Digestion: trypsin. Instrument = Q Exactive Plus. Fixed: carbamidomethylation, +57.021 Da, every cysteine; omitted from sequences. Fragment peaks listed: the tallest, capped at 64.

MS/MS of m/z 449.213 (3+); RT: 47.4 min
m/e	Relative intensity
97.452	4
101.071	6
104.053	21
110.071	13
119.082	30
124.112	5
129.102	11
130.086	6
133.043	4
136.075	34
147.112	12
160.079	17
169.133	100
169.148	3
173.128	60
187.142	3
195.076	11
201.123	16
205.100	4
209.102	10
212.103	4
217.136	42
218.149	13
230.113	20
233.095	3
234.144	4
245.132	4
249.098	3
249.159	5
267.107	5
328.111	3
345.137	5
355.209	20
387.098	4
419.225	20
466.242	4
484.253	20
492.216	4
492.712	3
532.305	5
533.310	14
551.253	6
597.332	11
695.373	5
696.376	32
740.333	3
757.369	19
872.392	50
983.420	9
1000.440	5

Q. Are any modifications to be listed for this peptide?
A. Nope.

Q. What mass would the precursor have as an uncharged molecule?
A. 1344.617 Da; that is (m/z − 1.00728) times 3.

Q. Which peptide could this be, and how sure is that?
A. LMTQDCLEHAK
Confidence: 0.99

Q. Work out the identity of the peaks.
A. 101.07 (imm Q), 104.05 (imm M), 110.07 (imm H), 129.10 (y(1)-H2O), 130.09 (y(1)-NH3), 133.04 (imm C(cam)), 147.11 (y(1)), 201.12 (y(2)-NH3), 217.14 (a(2)), 218.15 (y(2)), 245.13 (b(2)), 345.14 (internal-TQD), 355.21 (y(3)), 466.24 (y(4)-H2O), 484.25 (y(4)), 492.22 (y(8)-NH3^2+), 551.25 (y(9)^2+), 597.33 (y(5)), 740.33 (y(6)-NH3), 757.37 (y(6)), 872.39 (y(7)), 983.42 (y(8)-NH3), 1000.44 (y(8))

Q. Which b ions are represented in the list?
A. b2.